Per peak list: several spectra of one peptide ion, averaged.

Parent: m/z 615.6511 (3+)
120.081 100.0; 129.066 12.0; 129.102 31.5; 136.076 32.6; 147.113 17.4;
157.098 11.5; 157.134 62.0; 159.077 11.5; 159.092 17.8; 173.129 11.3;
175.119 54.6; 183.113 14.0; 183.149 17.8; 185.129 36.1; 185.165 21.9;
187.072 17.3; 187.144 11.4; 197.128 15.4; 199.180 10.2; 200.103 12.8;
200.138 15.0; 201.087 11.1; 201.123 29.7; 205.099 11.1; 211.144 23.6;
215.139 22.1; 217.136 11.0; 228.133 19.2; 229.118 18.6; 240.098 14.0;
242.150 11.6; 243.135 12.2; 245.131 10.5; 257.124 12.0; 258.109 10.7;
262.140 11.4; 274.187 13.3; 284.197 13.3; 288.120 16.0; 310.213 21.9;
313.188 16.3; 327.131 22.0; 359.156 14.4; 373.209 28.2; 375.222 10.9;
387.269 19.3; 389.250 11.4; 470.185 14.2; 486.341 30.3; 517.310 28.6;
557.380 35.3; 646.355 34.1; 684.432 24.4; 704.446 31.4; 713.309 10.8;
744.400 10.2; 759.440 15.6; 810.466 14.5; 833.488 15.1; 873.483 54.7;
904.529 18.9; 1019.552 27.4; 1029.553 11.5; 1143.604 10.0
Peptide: AISDPDNLDAEFAVLVR (50%); or AISDPDNIDAEFAVLVR (50%)
Fragment matches under the best match:
120.081 100.0 <Imm-F>; 129.066 12.0 <unknown>; 129.102 31.5 <unknown>; 136.076 32.6 <unknown>; 147.113 17.4 <unknown>;
157.098 11.5 <unknown>; 157.134 62.0 <a_2>; 159.077 11.5 <unknown>; 159.092 17.8 <unknown>; 173.129 11.3 <unknown>;
175.119 54.6 <y_1>; 183.113 14.0 <unknown>; 183.149 17.8 <unknown>; 185.129 36.1 <b_2>; 185.165 21.9 <unknown>;
187.072 17.3 <unknown>; 187.144 11.4 <unknown>; 197.128 15.4 <unknown>; 199.180 10.2 <unknown>; 200.103 12.8 <unknown>;
200.138 15.0 <unknown>; 201.087 11.1 <unknown>; 201.123 29.7 <unknown>; 205.099 11.1 <unknown>; 211.144 23.6 <unknown>;
215.139 22.1 <unknown>; 217.136 11.0 <unknown>; 228.133 19.2 <unknown>; 229.118 18.6 <unknown>; 240.098 14.0 <unknown>;
242.150 11.6 <unknown>; 243.135 12.2 <unknown>; 245.131 10.5 <unknown>; 257.124 12.0 <unknown>; 258.109 10.7 <unknown>;
262.140 11.4 <unknown>; 274.187 13.3 <y_2>; 284.197 13.3 <internal AVL>; 288.120 16.0 <unknown>; 310.213 21.9 <unknown>;
313.188 16.3 <unknown>; 327.131 22.0 <internal PDN>; 359.156 14.4 <unknown>; 373.209 28.2 <unknown>; 375.222 10.9 <unknown>;
387.269 19.3 <y_3>; 389.250 11.4 <unknown>; 470.185 14.2 <unknown>; 486.341 30.3 <y_4>; 517.310 28.6 <unknown>;
557.380 35.3 <y_5>; 646.355 34.1 <unknown>; 684.432 24.4 <unknown>; 704.446 31.4 <y_6>; 713.309 10.8 <b_7>;
744.400 10.2 <unknown>; 759.440 15.6 <unknown>; 810.466 14.5 <unknown>; 833.488 15.1 <y_7>; 873.483 54.7 <unknown>;
904.529 18.9 <y_8>; 1019.552 27.4 <y_9>; 1029.553 11.5 <unknown>; 1143.604 10.0 <unknown>

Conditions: Material from Escherichia coli was analysed. Spectra were acquired by HCD fragmentation.